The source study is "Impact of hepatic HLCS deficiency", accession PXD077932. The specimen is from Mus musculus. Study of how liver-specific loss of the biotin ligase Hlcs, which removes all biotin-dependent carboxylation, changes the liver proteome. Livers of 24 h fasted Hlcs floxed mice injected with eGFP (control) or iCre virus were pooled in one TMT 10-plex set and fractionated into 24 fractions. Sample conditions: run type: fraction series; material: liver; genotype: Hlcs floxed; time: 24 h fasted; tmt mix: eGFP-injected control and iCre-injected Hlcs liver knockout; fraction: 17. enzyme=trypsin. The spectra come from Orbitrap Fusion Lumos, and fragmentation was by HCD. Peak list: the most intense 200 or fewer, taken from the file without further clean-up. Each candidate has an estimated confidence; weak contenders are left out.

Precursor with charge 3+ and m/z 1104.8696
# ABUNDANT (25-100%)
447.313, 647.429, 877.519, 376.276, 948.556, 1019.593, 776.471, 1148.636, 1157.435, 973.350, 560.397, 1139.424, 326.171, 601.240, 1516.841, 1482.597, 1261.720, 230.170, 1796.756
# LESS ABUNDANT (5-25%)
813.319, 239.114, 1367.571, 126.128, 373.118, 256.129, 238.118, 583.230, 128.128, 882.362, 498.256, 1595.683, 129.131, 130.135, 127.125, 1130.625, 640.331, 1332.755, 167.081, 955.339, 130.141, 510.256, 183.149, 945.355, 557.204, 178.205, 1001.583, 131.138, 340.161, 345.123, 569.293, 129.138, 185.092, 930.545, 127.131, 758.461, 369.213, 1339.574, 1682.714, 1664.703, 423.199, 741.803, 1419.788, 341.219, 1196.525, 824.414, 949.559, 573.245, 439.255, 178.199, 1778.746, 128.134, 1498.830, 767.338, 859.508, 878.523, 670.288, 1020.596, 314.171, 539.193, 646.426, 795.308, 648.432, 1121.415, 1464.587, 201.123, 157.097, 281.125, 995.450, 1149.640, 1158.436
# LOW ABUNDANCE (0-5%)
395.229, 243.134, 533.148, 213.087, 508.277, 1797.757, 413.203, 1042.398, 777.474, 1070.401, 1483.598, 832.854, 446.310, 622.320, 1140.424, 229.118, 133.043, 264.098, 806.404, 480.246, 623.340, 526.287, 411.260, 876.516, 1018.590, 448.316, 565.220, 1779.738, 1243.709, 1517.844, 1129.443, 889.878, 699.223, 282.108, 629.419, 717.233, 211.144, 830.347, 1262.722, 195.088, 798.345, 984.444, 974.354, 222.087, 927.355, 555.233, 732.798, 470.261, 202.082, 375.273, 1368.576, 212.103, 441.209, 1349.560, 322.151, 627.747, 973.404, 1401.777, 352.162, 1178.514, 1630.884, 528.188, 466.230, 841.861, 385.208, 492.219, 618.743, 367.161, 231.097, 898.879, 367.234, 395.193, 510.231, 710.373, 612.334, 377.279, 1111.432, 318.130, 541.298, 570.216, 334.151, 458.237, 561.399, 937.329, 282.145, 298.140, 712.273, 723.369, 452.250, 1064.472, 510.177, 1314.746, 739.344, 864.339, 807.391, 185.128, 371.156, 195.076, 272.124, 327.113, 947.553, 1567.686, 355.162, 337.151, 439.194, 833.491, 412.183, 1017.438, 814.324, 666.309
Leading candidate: THTTC[+57.0215]PDC[+57.0215]PSPIDLSNPSALEAATESLAK[+229.1629]
Conf.: firm
Modifications: carbamidomethylation on C5, carbamidomethylation on C8 and a TMT 6/10/11-plex tag on K29 | Monoisotopic mass: 3311.5853 Da | Bond coverage: 26 of 28 | Protein match: Fetuin-B (Fetub, Q9QXC1) | Position in protein: 150-178 | Protein's organism: Mus musculus | Precursor neutral mass: 3311.587 Da | Residues whose order the peaks leave open: T1-H2, P6-D7
Identified fragments: 126.128 -> reporter ion; 127.125 -> reporter ion; 127.131 -> reporter ion; 128.128 -> reporter ion; 128.134 -> reporter ion; 129.131 -> reporter ion; 129.138 -> reporter ion; 130.135 -> reporter ion; 130.141 -> reporter ion; 131.138 -> reporter ion; 133.043 -> imm(C(cam)); 157.097 -> int. PS-CO; 167.081 -> int. PS-H2O; 183.149 -> int. PI-CO; 185.092 -> int. PS; 185.128 -> int. AL; 201.123 -> int. LS; 202.082 -> int. SN; 211.144 -> int. PI; 212.103 -> b4-H2O++; 213.087 -> int. PD; 229.118 -> int. ID; 230.170 -> intact tag; 231.097 -> int. TE; 238.118 -> int. PSA-H2O; 239.114 -> b2; 243.134 -> int. LE; 256.129 -> int. PSA; 272.124 -> int. EAA; 282.145 -> int. PSP; 314.171 -> int. ALE; 318.130 -> int. TES; 322.151 -> b3-H2O; 326.171 -> int. PID; 327.113 -> int. C[+57.0215]PS-H2O; 340.161 -> b3; 345.123 -> int. C[+57.0215]PS; 369.213 -> int. PSAL; 373.118 -> int. C[+57.0215]PD; 376.276 -> y1; 377.279 -> y1 isotope; 385.208 -> int. ALEA; 395.229 -> int. PSPI; 413.203 -> int. SPID; 423.199 -> b4-H2O; 439.255 -> int. PIDL; 441.209 -> b4; 447.313 -> y2; 448.316 -> y2 isotope; 498.256 -> int. PSALE; 510.256 -> int. PSPID; 526.287 -> int. PIDLS; 533.148 -> int. C[+57.0215]PDC[+57.0215]; 557.204 -> int. PDC[+57.0215]PS; 560.397 -> y3; 561.399 -> y3 isotope; 569.293 -> int. PSALEA; 570.216 -> b10-H2O++; 573.245 -> a5; 583.230 -> b5-H2O; 601.240 -> b5; 618.743 -> b11-H2O++; 623.340 -> int. PSPIDL; 627.747 -> b11++; 629.419 -> y4-H2O; 640.331 -> int. PIDLSN; 647.429 -> y4; 648.432 -> y4 isotope; 732.798 -> b13-H2O++; 741.803 -> b13++; 758.461 -> y5-H2O; 776.471 -> y5; 777.474 -> y5 isotope; 795.308 -> b7-H2O; 798.345 -> b14++; 813.319 -> b7; 814.324 -> b7 isotope; 832.854 -> b15-H2O++; 841.861 -> b15++; 859.508 -> y6-H2O; 877.519 -> y6; 878.523 -> y6 isotope; 889.878 -> b16-H2O++; 898.879 -> b16++; 930.545 -> y7-H2O; 945.355 -> a8; 948.556 -> y7; 949.559 -> y7 isotope; 955.339 -> b8-H2O; 973.350 -> b8; 974.354 -> b8 isotope; 1001.583 -> y8-H2O; 1017.438 -> b19-H2O++; 1019.593 -> y8; 1020.596 -> y8 isotope; 1070.401 -> b9; 1129.443 -> a10; 1130.625 -> y9-H2O; 1139.424 -> b10-H2O; 1140.424 -> b10-H2O isotope; 1148.636 -> y9; 1149.640 -> y9 isotope; 1157.435 -> b10; 1158.436 -> b10 isotope; 1243.709 -> y10-H2O; 1261.720 -> y10; 1262.722 -> y10 isotope; 1314.746 -> y11-H2O; 1332.755 -> y11; 1339.574 -> a12; 1349.560 -> b12-H2O; 1367.571 -> b12; 1368.576 -> b12 isotope; 1401.777 -> y12-H2O; 1419.788 -> y12; 1464.587 -> b13-H2O; 1482.597 -> b13; 1483.598 -> b13 isotope; 1498.830 -> y13-H2O; 1516.841 -> y13; 1517.844 -> y13 isotope; 1567.686 -> a14; 1595.683 -> b14; 1630.884 -> y14; 1664.703 -> b15-H2O; 1682.714 -> b15; 1778.746 -> b16-H2O; 1779.738 -> b16-H2O isotope; 1796.756 -> b16; 1797.757 -> b16 isotope